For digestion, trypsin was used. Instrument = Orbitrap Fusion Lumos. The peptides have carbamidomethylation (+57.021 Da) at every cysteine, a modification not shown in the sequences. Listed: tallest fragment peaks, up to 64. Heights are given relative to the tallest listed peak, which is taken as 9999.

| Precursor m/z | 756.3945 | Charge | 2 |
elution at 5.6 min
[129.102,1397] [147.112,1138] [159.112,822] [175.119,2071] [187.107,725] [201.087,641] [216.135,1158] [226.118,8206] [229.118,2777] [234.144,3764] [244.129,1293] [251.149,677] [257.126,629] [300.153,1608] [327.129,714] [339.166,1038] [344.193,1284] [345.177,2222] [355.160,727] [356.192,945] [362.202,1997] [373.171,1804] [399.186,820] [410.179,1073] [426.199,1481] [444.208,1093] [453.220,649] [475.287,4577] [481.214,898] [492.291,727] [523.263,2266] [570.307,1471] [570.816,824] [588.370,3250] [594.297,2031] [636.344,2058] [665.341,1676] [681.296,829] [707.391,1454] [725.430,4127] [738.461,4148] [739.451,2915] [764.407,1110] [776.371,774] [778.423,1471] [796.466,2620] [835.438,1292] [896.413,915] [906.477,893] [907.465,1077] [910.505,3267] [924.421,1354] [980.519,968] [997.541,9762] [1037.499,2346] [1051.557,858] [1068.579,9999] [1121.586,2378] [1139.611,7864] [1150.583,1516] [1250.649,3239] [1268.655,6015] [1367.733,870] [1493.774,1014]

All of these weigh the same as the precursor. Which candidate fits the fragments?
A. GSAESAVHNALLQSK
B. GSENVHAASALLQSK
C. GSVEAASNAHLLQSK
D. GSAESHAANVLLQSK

Answer: C (GSVEAASNAHLLQSK). The matched b and y ions number 10 for A, 9 for B, 20 for C and 9 for D.

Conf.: 0.99
Fragment assignments: [(1068.58, "y10"), (997.54, "y9"), (226.12, "b3-H2O"), (1139.61, "y11"), (1268.66, "y12"), (475.29, "y4"), (725.43, "y6"), (234.14, "y2"), (910.51, "y8"), (588.37, "y5"), (1250.65, "y12-H2O"), (229.12, "int. VE"), (796.47, "y7"), (1037.50, "b11"), (345.18, "y3-NH3"), (362.20, "y3"), (373.17, "b4"), (300.15, "int. VEA"), (1150.58, "b12"), (426.20, "b5-H2O"), (570.31, "y11++"), (129.10, "y1-H2O"), (924.42, "b10"), (244.13, "b3"), (344.19, "y3-H2O"), (216.14, "a3"), (147.11, "y1"), (444.21, "b5"), (410.18, "int. SNAH"), (980.52, "y9-NH3"), (1367.73, "y13"), (1051.56, "y10-NH3"), (159.11, "int. SV-CO"), (355.16, "b4-H2O"), (492.29, "int. HLLQ"), (187.11, "int. SV"), (251.15, "int. HL"), (201.09, "int. EA")]